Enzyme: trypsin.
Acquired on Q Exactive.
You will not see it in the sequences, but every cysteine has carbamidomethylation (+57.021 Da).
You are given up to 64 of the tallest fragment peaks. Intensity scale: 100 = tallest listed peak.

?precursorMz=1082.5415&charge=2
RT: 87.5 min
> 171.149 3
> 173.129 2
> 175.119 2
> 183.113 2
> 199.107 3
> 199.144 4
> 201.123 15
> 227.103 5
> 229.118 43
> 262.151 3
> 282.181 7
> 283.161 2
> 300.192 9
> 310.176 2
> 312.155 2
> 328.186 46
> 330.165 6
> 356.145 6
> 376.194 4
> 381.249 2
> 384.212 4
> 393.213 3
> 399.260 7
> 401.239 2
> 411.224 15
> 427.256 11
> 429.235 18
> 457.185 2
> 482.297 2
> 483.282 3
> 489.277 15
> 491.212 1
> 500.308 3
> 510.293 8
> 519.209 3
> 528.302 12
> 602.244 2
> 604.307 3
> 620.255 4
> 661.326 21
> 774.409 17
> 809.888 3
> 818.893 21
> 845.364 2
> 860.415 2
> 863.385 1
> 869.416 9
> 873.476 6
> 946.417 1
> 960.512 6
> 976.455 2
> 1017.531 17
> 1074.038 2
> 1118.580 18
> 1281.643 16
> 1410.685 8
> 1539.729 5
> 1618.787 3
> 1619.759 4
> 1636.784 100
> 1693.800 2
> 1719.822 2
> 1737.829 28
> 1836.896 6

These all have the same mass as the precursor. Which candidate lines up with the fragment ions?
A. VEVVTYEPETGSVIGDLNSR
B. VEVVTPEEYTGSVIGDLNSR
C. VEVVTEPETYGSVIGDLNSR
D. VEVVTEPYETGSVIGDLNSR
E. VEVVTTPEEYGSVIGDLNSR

Choice B (VEVVTPEEYTGSVIGDLNSR).

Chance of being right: 99%
Annotation: internal-VV-CO = 171.149, y1 = 175.119, internal-TP = 199.107, internal-VV = 199.144, a2 = 201.123, internal-PE = 227.103, b2 = 229.118, y2 = 262.151, a3 = 300.192, b3-H2O = 310.176, b3 = 328.186, internal-PEE = 356.145, y3 = 376.194, a4 = 399.260, b4 = 427.256, internal-EVVT = 429.235, y4 = 489.277, a5 = 500.308, b5-H2O = 510.293, internal-PEEY = 519.209, b5 = 528.302, y5 = 604.307, internal-PEEYT = 620.255, y6 = 661.326, y7 = 774.409, y15-H2O++ = 809.888, y15++ = 818.893, y16-H2O++ = 860.415, y16++ = 869.416, y8 = 873.476, y9 = 960.512, y10 = 1017.531, parent-NH3++ = 1074.038, y11 = 1118.580, y12 = 1281.643, y13 = 1410.685, y14 = 1539.729, y15-NH3 = 1619.759, y15 = 1636.784, y16-H2O = 1719.822, y16 = 1737.829, y17 = 1836.896